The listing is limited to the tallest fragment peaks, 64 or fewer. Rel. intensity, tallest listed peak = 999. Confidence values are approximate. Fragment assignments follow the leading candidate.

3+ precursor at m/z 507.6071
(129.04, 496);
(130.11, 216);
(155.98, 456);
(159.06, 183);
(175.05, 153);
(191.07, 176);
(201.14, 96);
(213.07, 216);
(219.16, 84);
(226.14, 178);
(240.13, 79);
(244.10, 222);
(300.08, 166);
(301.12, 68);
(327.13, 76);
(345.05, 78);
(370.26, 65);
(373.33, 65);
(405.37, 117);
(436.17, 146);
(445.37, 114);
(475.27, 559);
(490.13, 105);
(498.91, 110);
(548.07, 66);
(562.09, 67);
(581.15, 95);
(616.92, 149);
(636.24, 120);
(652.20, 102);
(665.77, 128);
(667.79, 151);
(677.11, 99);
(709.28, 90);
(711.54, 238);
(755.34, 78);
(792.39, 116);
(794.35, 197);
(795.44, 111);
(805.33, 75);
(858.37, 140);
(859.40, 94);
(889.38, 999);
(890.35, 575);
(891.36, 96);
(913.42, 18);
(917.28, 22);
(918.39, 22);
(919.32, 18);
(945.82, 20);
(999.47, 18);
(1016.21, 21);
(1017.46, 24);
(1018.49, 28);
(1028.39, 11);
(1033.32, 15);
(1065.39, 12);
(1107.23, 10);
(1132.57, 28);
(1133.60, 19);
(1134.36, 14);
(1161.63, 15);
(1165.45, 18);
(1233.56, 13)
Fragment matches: 889.38 -> y8, 890.35 -> y8 isotope, 711.54 -> y13 2+, 159.06 -> a2, 175.05 -> y1, 667.79 -> y12 2+, 436.17 -> y3, 636.24 -> y5, 792.39 -> y7, 445.37 -> y8 2+, 1132.57 -> y10, 1017.46 -> y9, 1133.60 -> y10 isotope, 1233.56 -> y11
Candidates: {"VSTTDKPGVTVNFR": "secure, 99%"}
Calculated mass: 1519.7995 Da; Precursor error: +0.0 ppm; Intensity explained: 34%; Bond coverage: 10 of 13; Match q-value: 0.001; Stretches of unproven order: G8-V9, T10-V11, N12-F13

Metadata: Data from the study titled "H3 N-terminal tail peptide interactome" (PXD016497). Source organism: Xenopus laevis. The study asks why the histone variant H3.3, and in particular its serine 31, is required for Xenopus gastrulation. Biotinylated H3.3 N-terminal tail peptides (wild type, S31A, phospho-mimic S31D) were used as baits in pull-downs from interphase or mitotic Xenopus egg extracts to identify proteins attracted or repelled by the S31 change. Streptavidin beads carrying biotinylated H3.3 tail peptides incubated with interphase or mitotic egg extracts, washed, on-bead trypsin/LysC digestion, C18 StageTip desalting; RSLCnano nanoLC coupled to an Orbitrap Fusion Tribrid; Sequest HF search (Proteome Discoverer). The sample: material: egg extract; extract: biotinylated H3.3 N-terminal tail peptide pull-down, streptavidin beads. The proteins had been digested by trypsin. Acquired with HCD fragmentation. Low-resolution MS/MS; allow 0.5 m/z on fragment masses.